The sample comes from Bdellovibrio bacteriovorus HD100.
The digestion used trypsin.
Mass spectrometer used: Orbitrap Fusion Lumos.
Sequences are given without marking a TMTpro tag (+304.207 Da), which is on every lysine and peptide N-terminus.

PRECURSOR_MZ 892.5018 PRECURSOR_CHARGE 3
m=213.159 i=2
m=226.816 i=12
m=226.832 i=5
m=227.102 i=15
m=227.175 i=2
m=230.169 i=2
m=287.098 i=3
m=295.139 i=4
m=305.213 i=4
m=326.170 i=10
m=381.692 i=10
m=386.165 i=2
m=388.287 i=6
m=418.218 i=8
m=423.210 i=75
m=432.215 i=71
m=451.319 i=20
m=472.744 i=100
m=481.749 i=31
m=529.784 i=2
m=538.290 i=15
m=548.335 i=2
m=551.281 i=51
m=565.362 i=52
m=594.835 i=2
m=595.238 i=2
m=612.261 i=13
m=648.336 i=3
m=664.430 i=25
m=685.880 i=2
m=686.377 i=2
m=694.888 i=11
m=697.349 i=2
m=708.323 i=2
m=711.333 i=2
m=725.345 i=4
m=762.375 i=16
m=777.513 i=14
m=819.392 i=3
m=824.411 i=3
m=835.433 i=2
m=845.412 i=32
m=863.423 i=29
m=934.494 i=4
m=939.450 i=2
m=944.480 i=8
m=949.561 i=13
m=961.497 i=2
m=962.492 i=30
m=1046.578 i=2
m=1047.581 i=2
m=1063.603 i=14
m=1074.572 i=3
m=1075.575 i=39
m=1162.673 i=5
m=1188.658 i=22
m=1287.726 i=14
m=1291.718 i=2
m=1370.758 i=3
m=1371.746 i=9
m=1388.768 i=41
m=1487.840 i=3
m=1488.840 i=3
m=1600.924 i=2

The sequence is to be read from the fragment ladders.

Neutral mass 2674.484 Da (precursor m/z 892.5018, 3+).

The y ions, taken from the C-terminus, build up from water plus a proton (19.018):
y1 451.319: +432.301 = K(+304.21)
y2 565.362: +114.043 = N
y3 664.430: +99.068 = V
y4 777.513: +113.083 = L/I
y6 949.561: +172.048 = possibly D + G
y7 1063.603: +114.042 = N
y8 1162.673: +99.070 = V
y9 1291.718: +129.045 = E
y10 1388.768: +97.050 = P
y11 1487.840: +99.072 = V
y12 1600.924: +113.084 = L/I
The last y ion falls 1074.57 short of MH+, which corresponds to an unread stretch

b ions, from the N-terminus, starting at a proton (1.007):
b2 551.281: +550.274 = possibly D + M, after taking off the terminal +304.21
b3 648.336: +97.055 = P
b4 762.375: +114.039 = N
b5 863.423: +101.048 = T
b6 962.492: +99.069 = V
b7 1075.575: +113.083 = L/I
b8 1188.658: +113.083 = L/I
b9 1287.726: +99.068 = V

So far the sequence reads [550.274]PNTVLLVPEVN[172.048]LVNK, with masses in place of the unread parts. Mass does not tell L from I, so L stands for either.

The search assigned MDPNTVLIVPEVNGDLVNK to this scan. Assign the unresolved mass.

[TMTpro]-MD weighs 550.275, for the gap of 550.274.
GD weighs 172.048, for the gap of 172.048.
Calculated mass 2674.486 Da; observed 2674.484 Da.

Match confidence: 99%
Fragment annotation:
m/z 451.319: y1+ +K
m/z 565.362: y2+ +N
m/z 664.430: y3+ +V
m/z 777.513: y4+ +L
m/z 949.561: y6+ +GD
m/z 1063.603: y7+ +N
m/z 1162.673: y8+ +V
m/z 1291.718: y9+ +E
m/z 1388.768: y10+ +P
m/z 694.888: y10++
m/z 1487.840: y11+ +V
m/z 1600.924: y12+ +I
m/z 551.281: b2+ +MD
m/z 648.336: b3+ +P
m/z 762.375: b4+ +N
m/z 863.423: b5+ +T
m/z 962.492: b6+ +V
m/z 1075.575: b7+ +L
m/z 1188.658: b8+ +I
m/z 1287.726: b9+ +V
m/z 548.335: y2-NH3+
m/z 1046.578: y7-NH3+
m/z 1370.758: y10-H2O+
m/z 1371.746: y10-NH3+
m/z 685.880: y10-H2O++
m/z 686.377: y10-NH3++
m/z 845.412: b5-H2O+
m/z 944.480: b6-H2O+
m/z 835.433: a5+
m/z 934.494: a6+
m/z 1047.581: a7+
m/z 213.159: int. VL
m/z 227.102: int. PE
m/z 227.175: int. LI
m/z 287.098: int. NGD
m/z 326.170: int. VPE
m/z 386.165: int. VNGD
m/z 612.261: int. PEVNGD
m/z 305.213: whole tag
m/z 1488.840: y11+ 13C